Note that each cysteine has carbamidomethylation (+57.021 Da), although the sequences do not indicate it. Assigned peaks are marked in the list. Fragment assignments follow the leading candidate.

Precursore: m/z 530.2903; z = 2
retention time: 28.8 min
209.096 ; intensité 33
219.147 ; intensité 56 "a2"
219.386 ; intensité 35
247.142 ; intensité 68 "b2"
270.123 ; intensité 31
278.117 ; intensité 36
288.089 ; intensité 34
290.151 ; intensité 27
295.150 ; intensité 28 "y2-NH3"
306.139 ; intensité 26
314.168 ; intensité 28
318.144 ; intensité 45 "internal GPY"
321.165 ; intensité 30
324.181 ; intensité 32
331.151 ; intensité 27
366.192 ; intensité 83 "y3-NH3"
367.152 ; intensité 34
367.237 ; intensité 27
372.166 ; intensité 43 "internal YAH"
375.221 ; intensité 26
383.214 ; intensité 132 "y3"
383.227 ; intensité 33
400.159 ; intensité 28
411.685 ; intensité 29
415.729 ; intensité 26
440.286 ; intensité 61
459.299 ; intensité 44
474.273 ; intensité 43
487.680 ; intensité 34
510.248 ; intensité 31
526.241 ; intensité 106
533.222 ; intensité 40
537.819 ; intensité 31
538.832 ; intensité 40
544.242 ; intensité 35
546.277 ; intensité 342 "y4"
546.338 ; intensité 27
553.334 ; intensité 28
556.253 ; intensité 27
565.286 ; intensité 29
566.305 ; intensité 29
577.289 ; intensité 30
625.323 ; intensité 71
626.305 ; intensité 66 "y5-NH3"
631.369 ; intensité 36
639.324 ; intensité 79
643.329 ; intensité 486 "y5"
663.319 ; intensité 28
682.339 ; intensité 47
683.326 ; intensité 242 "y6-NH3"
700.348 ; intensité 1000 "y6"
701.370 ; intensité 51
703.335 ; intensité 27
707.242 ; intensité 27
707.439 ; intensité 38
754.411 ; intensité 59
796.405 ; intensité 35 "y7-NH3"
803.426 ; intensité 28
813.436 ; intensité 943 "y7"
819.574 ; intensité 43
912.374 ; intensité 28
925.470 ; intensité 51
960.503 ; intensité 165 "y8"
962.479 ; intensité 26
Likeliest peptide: VFLGPYAHR [confident, 99%]
Modifications: none
Molecular formula: C51H74N14O11
Theoretical neutral mass: 1058.5661 Da
Cleavages seen: 6 of 8
Observed mass: 1058.566 Da
Order taken from the database: A7-R9

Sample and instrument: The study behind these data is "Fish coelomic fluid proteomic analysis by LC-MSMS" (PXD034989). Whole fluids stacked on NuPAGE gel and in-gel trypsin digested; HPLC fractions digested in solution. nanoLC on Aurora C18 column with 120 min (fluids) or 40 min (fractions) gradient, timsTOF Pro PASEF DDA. The digest was prepared with trypsin. Tandem mass spectra were obtained on timsTOF Pro.